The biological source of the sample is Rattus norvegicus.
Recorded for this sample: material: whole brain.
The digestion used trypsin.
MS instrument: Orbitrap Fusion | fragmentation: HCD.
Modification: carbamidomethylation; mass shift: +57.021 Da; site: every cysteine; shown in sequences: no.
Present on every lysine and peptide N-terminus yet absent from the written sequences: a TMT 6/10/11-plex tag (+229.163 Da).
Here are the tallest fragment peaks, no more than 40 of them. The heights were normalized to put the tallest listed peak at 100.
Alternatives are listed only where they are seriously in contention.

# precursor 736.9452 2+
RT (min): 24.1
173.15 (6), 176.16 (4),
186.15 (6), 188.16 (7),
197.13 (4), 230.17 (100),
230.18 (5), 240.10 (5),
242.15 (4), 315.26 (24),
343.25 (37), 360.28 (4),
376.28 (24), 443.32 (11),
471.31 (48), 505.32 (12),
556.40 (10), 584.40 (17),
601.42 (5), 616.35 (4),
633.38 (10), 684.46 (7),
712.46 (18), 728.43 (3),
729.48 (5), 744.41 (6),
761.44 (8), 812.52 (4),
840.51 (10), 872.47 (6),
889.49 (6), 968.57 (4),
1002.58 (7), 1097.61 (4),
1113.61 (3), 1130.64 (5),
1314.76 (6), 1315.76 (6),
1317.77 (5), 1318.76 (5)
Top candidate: LQLQQQEK, high, 99%
Chemical formula: C59[13C]8H115N15[15N]2O19
Theoretical neutral mass: 1471.8764 Da
Precursor error: -0.4 ppm
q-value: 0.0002
Protein match: Microtubule-actin cross-linking factor 1 (Macf1, D3ZHV2)
Protein positions: 2138-2145
Measured neutral mass: 1471.876 Da
What each peak is: 230.17 (cleaved tag) | 242.15 (QL internal) | 315.26 (a1) | 343.25 (b1) | 376.28 (y1) | 443.32 (a2) | 471.31 (b2) | 505.32 (y2) | 556.40 (a3) | 584.40 (b3) | 616.35 (y3-NH3) | 633.38 (y3) | 684.46 (a4) | 712.46 (b4) | 728.43 (prec-NH3 2+) | 744.41 (y4-NH3) | 761.44 (y4) | 812.52 (a5) | 840.51 (b5) | 872.47 (y5-NH3) | 889.49 (y5) | 968.57 (b6) | 1002.58 (y6) | 1097.61 (b7) | 1113.61 (y7-NH3) | 1130.64 (y7)